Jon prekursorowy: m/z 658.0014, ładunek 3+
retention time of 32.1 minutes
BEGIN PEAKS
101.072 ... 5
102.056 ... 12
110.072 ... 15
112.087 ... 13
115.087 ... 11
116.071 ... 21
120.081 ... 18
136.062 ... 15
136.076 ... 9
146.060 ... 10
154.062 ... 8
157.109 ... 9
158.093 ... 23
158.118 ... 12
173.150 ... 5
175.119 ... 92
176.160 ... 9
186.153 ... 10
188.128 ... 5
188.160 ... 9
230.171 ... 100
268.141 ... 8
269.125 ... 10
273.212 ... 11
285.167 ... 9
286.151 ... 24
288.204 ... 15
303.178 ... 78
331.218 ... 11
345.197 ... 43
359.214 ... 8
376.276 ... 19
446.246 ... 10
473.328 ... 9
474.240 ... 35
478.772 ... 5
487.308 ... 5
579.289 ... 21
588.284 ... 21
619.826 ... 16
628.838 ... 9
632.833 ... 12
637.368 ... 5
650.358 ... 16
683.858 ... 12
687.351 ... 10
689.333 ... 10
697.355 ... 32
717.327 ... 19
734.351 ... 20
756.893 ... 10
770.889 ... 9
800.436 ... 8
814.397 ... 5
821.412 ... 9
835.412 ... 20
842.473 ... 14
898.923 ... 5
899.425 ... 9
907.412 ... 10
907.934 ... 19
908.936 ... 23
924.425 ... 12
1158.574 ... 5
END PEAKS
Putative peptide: (+229.16)-DENEW(+3.99)K(+229.16)EFEQR, 90%
Mods: a TMT 6/10/11-plex tag on the N-terminus, oxidation to kynurenine on W5 and a TMT 6/10/11-plex tag on K6
Formula: C80[13C]8H132N20[15N]2O29
Monoisotopic mass: 1970.9740 Da
Explained intensity: 61%
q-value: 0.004
Observed mass: 1970.982 Da
Interpreted peaks: 175.119 -> y1, 303.178 -> y2, 579.289 -> y4, 814.397 -> y10^2, 345.197 -> b1, 474.240 -> b2, 588.284 -> b3, 717.327 -> b4, 632.833 -> b6^2, 697.355 -> b7^2, 770.889 -> b8^2, 835.412 -> b9^2, 157.109 -> y1-H2O, 158.093 -> y1-NH3, 285.167 -> y2-H2O, 286.151 -> y2-NH3, 619.826 -> y7-NH3^2, 683.858 -> y8-H2O^2, 446.246 -> a2, 689.333 -> a4, 487.308 -> int. K(+229.16)E, 101.072 -> Q immonium, 102.056 -> E immonium, 112.087 -> R-NH3 immonium, 120.081 -> F immonium, 230.171 -> whole tag

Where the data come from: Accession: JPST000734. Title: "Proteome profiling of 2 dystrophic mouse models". Taxonomy: Mus musculus. Sample conditions: strain: C57BL/6 background; material: tibialis anterior muscle; health: mixed: healthy and Duchenne muscular dystrophy models; time: 80 weeks of age; multiplexed genotypes: wild type, mdx, mdx52 (3 mice each); fraction: IEF fraction 31. Peptides were generated by digestion with trypsin. MS2 spectra: HCD, acquired on Q Exactive.